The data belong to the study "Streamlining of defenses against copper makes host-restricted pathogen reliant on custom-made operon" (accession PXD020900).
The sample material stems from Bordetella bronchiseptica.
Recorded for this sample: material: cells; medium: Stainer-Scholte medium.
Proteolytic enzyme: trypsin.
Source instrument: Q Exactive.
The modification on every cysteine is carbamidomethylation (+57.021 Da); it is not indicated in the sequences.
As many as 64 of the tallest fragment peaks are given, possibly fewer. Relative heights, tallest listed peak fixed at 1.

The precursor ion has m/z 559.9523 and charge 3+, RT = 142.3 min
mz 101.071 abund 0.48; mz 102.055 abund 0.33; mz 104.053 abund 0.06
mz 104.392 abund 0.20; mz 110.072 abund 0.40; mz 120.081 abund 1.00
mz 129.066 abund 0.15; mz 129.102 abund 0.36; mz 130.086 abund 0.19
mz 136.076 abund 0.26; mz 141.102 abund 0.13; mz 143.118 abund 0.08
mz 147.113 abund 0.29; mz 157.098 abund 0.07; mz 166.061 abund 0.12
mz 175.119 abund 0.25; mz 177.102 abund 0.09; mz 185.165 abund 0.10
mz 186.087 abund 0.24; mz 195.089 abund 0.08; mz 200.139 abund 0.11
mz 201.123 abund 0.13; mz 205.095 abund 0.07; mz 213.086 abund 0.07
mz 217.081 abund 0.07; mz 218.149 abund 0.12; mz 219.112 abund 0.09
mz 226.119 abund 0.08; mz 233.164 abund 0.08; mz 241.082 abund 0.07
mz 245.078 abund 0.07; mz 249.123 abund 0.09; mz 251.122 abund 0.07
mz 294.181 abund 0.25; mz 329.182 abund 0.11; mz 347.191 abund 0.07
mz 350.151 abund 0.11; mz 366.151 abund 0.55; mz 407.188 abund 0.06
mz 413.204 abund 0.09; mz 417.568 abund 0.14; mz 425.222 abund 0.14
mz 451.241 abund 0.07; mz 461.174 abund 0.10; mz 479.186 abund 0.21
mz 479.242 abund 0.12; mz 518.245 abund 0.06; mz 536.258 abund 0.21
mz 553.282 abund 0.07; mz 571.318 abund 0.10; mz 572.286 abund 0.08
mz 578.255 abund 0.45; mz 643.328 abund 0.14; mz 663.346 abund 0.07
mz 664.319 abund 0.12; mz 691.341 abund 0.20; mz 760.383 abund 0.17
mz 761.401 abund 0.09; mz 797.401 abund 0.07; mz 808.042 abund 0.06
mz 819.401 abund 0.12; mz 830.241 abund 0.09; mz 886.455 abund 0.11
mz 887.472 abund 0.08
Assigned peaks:
immonium Q	101.071
b5	578.255
immonium H	110.072
y1-H2O	129.102
immonium E	102.055
y1	147.113
b4	479.186
b6	691.341
y1-NH3	130.086
y7	760.383
y2-NH3	201.123
b1	166.061
y2	218.149
b7	819.401
b9-H2O²⁺	479.242
y2-H2O	200.139
y3-H2O	329.182
b4-H2O	461.174
int. PSEV	413.204
a6	663.346
y3	347.191
Peptide: [+27.9949]-HPSEVLQVGQEVEAK
Reliability: very likely
Modifications: formylation on the N-terminus
Calculated mass: 1676.8370 Da
Error: -1.1 ppm
Share of listed intensity explained: 41%
Bonds covered: 9 of 14
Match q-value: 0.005
Species: Bordetella bronchiseptica